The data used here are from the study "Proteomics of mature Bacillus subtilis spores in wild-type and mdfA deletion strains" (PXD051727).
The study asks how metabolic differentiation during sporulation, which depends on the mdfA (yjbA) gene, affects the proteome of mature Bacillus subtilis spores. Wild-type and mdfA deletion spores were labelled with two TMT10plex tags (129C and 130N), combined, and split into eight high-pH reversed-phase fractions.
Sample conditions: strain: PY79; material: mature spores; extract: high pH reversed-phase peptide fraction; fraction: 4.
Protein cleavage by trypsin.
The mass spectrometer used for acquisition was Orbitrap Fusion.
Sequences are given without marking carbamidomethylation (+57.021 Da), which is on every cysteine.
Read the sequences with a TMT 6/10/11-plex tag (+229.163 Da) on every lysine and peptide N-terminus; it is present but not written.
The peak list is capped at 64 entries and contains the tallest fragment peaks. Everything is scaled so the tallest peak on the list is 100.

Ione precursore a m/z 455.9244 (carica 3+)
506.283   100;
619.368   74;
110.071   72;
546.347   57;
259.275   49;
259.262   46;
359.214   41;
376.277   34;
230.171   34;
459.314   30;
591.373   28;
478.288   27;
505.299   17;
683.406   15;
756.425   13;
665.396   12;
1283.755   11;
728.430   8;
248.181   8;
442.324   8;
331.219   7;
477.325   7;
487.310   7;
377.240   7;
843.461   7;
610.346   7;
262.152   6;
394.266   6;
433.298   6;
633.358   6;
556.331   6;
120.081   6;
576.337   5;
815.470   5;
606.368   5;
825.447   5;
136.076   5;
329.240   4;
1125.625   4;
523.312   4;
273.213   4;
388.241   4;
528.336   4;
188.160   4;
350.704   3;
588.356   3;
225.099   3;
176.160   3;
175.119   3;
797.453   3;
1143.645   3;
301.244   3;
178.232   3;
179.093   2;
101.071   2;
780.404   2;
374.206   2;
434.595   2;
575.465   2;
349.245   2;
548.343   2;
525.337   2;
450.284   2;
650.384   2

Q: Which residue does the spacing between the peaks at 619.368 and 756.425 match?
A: Taking the difference yields 137.057, in agreement with histidine (H), residue mass 137.059.

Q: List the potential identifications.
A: EFIHSM[Oxidation]K
Confidence in the match: 0.99
Lower-ranked matches: none

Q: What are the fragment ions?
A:
ion	m/z
H immonium	110.071
F immonium	120.081
int. HS	225.099
whole tag	230.171
a_1	331.219
b_1	359.214
y_4++	374.206
y_1	376.277
precursor-CH4SO+++	434.595
y_2-CH4SO	459.314
a_2	478.288
y_2-H2O	505.299
b_2	506.283
y_2	523.312
y_3-CH4SO	546.347
a_3	591.373
y_3	610.346
b_3	619.368
y_4-CH4SO	683.406
a_4	728.430
b_4	756.425
b_5-H2O	825.447
b_5	843.461